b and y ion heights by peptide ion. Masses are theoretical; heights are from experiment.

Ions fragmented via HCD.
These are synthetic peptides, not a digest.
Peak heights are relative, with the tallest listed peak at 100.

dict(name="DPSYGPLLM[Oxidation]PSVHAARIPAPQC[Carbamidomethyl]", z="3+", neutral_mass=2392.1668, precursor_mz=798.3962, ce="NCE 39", mz_array=np.array([1550.76, 1403.72, 1306.67, 1219.64, 1120.57, 983.51, 937.49, 912.47, 843.42, 841.43, 775.88, 702.36, 685.33, 572.25, 560.79, 520.20, 492.26, 475.20, 463.18, 421.22, 404.16, 307.11, 300.12, 213.09, 179.05]), intensity_array=np.array([4, 100, 10, 12, 41, 37, 1, 22, 4, 9, 2, 21, 4, 18, 11, 12, 7, 6, 3, 7, 96, 11, 90, 73, 35]), ion=["y14", "y13", "y12", "y11", "y10", "y9", "y17++", "y8", "b8", "y7", "y14++", "y13++", "y6", "y5", "y10++", "b5", "y9++", "y4", "b4", "y7++", "y3", "y2", "b3", "b2", "y1"])

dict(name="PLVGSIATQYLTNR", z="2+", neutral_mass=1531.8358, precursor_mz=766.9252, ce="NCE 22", mz_array=np.array([1322.71, 1223.64, 1166.62, 1079.58, 966.50, 895.46, 794.42, 666.36, 661.86, 638.39, 567.35, 503.29, 454.27, 390.21, 367.23, 310.21, 289.16, 211.14, 175.12]), intensity_array=np.array([55, 70, 25, 31, 100, 71, 21, 38, 64, 21, 43, 22, 28, 45, 30, 70, 10, 79, 20]), ion=["y12", "y11", "y10", "y9", "y8", "y7", "y6", "y5", "y12++", "b7", "b6", "y4", "b5", "y3", "b4", "b3", "y2", "b2", "y1"])

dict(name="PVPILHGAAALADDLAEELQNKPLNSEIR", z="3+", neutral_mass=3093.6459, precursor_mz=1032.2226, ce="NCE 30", mz_array=np.array([1449.77, 1344.70, 1311.74, 1288.16, 1219.63, 1198.65, 1191.12, 1155.60, 1084.56, 1070.60, 956.55, 934.99, 892.46, 877.48, 856.50, 828.46, 827.94, 763.42, 731.40, 727.90, 720.89, 714.43, 671.36, 657.41, 656.37, 618.32, 520.35, 504.28, 407.27, 294.18, 288.20, 197.13, 175.12]), intensity_array=np.array([9, 21, 13, 56, 43, 19, 13, 16, 10, 24, 14, 6, 11, 11, 6, 100, 7, 12, 8, 8, 11, 6, 9, 23, 12, 8, 17, 5, 20, 16, 15, 35, 25]), ion=["y27++", "y25++", "y11", "y24++", "y23++", "y10", "y22++", "y21++", "y19++", "y9", "y8", "y16++", "b18++", "y15++", "b9", "y7", "b17++", "b16++", "y6", "b15++", "y12++", "b7", "b14++", "b6", "y11++", "y5", "b5", "y4", "b4", "b3", "y2", "b2", "y1"])

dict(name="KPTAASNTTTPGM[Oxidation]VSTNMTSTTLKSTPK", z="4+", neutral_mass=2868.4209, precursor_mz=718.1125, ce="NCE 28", mz_array=np.array([1496.76, 1409.73, 1308.68, 1063.60, 999.50, 973.49, 962.55, 954.45, 948.97, 908.45, 900.45, 875.52, 872.45, 871.94, 842.41, 838.40, 798.42, 774.47, 771.40, 748.88, 687.34, 673.42, 670.35, 654.85, 632.99, 597.82, 560.34, 556.31, 469.28, 432.25, 386.20, 345.21, 244.17, 226.15, 147.11]), intensity_array=np.array([9, 8, 10, 38, 7, 86, 43, 8, 100, 16, 19, 15, 51, 16, 18, 13, 36, 12, 42, 49, 13, 17, 40, 10, 94, 10, 20, 22, 9, 24, 8, 11, 61, 34, 25]), ion=["y14", "y13", "y12", "y10", "y19++", "b10", "y9", "b19++", "y18++", "b27+++", "y17++", "y8", "b9", "y16++", "b25+++", "b17++", "y15++", "y7", "b8", "y14++", "b14++", "y6", "b7", "y12++", "y18+++", "y11++", "y5", "b6", "b5", "y4", "b8++", "y3", "y2", "b2", "y1"])

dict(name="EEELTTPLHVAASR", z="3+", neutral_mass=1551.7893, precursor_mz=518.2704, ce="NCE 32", mz_array=np.array([1052.58, 951.54, 850.49, 753.44, 712.38, 647.86, 646.33, 640.35, 583.34, 575.29, 526.80, 503.29, 476.27, 425.75, 404.23, 388.14, 377.22, 333.19, 320.68, 259.09, 175.12]), intensity_array=np.array([3, 4, 24, 6, 28, 12, 3, 21, 16, 3, 33, 25, 48, 100, 19, 4, 10, 5, 30, 12, 16]), ion=["y10", "y9", "y8", "y7", "y13++", "y12++", "b12++", "y6", "y11++", "b10++", "y10++", "y5", "y9++", "y8++", "y4", "b3", "y7++", "y3", "y6++", "b2", "y1"])

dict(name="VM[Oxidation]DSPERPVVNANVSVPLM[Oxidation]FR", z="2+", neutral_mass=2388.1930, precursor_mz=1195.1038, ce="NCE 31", mz_array=np.array([1710.85, 1558.84, 1149.61, 1145.57, 1078.57, 1072.05, 1014.54, 971.02, 964.53, 865.46, 857.97, 831.37, 713.34, 679.36, 362.14, 322.19, 175.12]), intensity_array=np.array([5, 6, 10, 3, 4, 7, 100, 11, 2, 5, 14, 7, 3, 10, 2, 6, 16]), ion=["b16", "y14", "y10", "y20++", "y9", "y19++", "y18++", "y17++", "y8", "y7", "y15++", "b7", "b13++", "y5", "b3", "y2", "y1"])

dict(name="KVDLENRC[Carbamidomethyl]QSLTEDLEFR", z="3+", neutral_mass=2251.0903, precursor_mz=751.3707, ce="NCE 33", mz_array=np.array([1237.61, 1109.55, 1062.50, 1022.52, 1015.50, 1012.97, 955.46, 909.43, 898.92, 844.90, 834.39, 808.38, 777.37, 722.86, 679.34, 672.34, 615.80, 585.32, 572.28, 564.31, 508.25, 456.28, 451.23, 428.24, 343.20, 322.19, 228.17, 226.12, 175.12]), intensity_array=np.array([3, 8, 56, 10, 6, 100, 49, 26, 21, 6, 30, 12, 4, 3, 17, 6, 6, 3, 5, 52, 6, 2, 7, 2, 10, 59, 10, 2, 47]), ion=["y10", "y9", "y17++", "y8", "b8", "y16++", "y15++", "y7", "y14++", "b14++", "y13++", "y6", "y12++", "b12++", "y5", "b11++", "b10++", "b5", "b9++", "y4", "b8++", "b4", "y3", "b7++", "b3", "y2", "b2", "y3++", "y1"])

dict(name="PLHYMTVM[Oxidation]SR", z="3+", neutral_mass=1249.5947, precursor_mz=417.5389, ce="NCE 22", mz_array=np.array([903.41, 743.35, 740.34, 642.31, 609.30, 577.28, 520.74, 511.27, 508.25, 421.72, 409.19, 372.18, 370.68, 348.20, 321.66, 305.15, 262.15, 256.14, 254.63, 211.14, 205.10, 175.12]), intensity_array=np.array([3, 28, 12, 15, 92, 15, 3, 46, 53, 7, 100, 33, 2, 32, 26, 8, 16, 12, 18, 3, 4, 23]), ion=["y7", "b6", "y6", "b5", "y5", "y9++", "y8++", "b4", "y4", "b7++", "y3", "b6++", "y6++", "b3", "b5++", "y5++", "y2", "b4++", "y4++", "b2", "y3++", "y1"])

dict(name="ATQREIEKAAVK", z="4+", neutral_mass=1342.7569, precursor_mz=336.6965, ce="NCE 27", mz_array=np.array([956.52, 699.38, 645.39, 586.34, 522.31, 516.35, 514.28, 478.76, 424.91, 391.23, 388.26, 379.74, 348.55, 317.22, 258.68, 246.18, 229.13, 173.09, 159.11, 147.11]), intensity_array=np.array([5, 4, 18, 16, 10, 27, 20, 20, 100, 54, 53, 5, 4, 22, 9, 19, 3, 16, 8, 51]), ion=["b8", "b6", "y6", "y10++", "y9++", "y5", "b9++", "b8++", "y11+++", "y10+++", "y4", "y7++", "y9+++", "y3", "y5++", "y2", "b4++", "b2", "y3++", "y1"])

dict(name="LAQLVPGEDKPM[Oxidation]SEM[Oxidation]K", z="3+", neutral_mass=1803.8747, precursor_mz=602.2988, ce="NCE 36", mz_array=np.array([1280.55, 1183.50, 997.43, 882.41, 846.40, 754.31, 690.31, 640.78, 592.25, 563.74, 525.34, 510.22, 499.22, 441.71, 426.27, 313.19, 294.15, 185.13, 147.11]), intensity_array=np.array([14, 6, 6, 10, 1, 34, 58, 87, 16, 1, 5, 7, 5, 2, 21, 100, 18, 28, 13]), ion=["y11", "y10", "y8", "y7", "y15++", "y6", "y12++", "y11++", "y10++", "y9++", "b5", "y4", "y8++", "y7++", "b4", "b3", "y2", "b2", "y1"])

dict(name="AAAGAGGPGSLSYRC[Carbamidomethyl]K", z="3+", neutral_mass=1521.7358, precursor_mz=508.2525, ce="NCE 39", mz_array=np.array([1252.61, 1181.57, 1124.55, 1067.53, 970.48, 913.46, 897.44, 826.42, 810.41, 713.34, 697.33, 690.84, 655.32, 626.81, 626.31, 591.29, 562.78, 534.27, 485.74, 463.24, 457.23, 413.72, 357.17, 342.18, 307.14, 271.14, 214.12, 147.11, 143.08, 136.07]), intensity_array=np.array([2, 15, 13, 44, 69, 48, 2, 56, 2, 99, 4, 6, 21, 14, 28, 47, 35, 96, 15, 14, 10, 3, 5, 1, 13, 16, 12, 5, 100, 3]), ion=["y12", "y11", "y10", "y9", "y8", "y7", "b12", "y6", "b11", "y5", "b10", "y14++", "y13++", "y12++", "y4", "y11++", "y10++", "y9++", "y8++", "y3", "y7++", "y6++", "y5++", "b5", "y2", "b4", "b3", "y1", "b2", "immonium Y"])